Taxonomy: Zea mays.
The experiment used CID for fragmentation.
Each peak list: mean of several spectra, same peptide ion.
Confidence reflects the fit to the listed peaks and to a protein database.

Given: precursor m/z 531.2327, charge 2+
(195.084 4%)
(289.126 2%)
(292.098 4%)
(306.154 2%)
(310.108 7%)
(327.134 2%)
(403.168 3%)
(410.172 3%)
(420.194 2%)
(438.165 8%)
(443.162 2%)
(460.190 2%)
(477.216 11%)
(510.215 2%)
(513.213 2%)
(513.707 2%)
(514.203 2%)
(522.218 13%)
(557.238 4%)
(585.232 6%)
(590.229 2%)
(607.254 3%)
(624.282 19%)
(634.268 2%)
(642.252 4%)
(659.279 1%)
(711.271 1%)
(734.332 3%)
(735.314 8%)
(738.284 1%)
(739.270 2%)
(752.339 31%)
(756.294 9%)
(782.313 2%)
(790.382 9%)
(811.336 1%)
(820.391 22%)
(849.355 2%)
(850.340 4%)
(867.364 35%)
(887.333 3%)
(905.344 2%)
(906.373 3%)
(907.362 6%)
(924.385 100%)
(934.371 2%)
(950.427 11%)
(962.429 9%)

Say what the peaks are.
195.08 = b_2, 289.13 = y_2-NH3, 292.10 = b_3-H2O, 306.15 = y_2, 310.11 = b_3, 403.17 = y_3-NH3, 410.17 = a_4, 420.19 = y_3, 438.17 = b_4, 460.19 = y_4-NH3, 477.22 = y_4, 522.22 = precursor-H2O^2+, 557.24 = a_5, 585.23 = b_5, 607.25 = y_5-NH3, 624.28 = y_5, 642.25 = b_6, 735.31 = y_6-NH3, 738.28 = b_7-H2O, 739.27 = b_7-NH3, 752.34 = y_6, 756.29 = b_7, 849.36 = y_7-H2O, 850.34 = y_7-NH3, 867.36 = y_7, 887.33 = b_8, 906.37 = y_8-H2O, 907.36 = y_8-NH3, 924.39 = y_8

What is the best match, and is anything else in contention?
HGDQFGNMR [very high]

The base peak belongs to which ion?
The ion observed at m/z 924.385 is y_8. It represents the last 8 residues (GDQFGNMR), charge 1+.

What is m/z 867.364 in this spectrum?
Peak m/z 867.364 -> y_7: the last 7 residues (DQFGNMR), charge 1+.

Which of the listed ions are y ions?
y2, y3, y4, y5, y6, y7 and y8.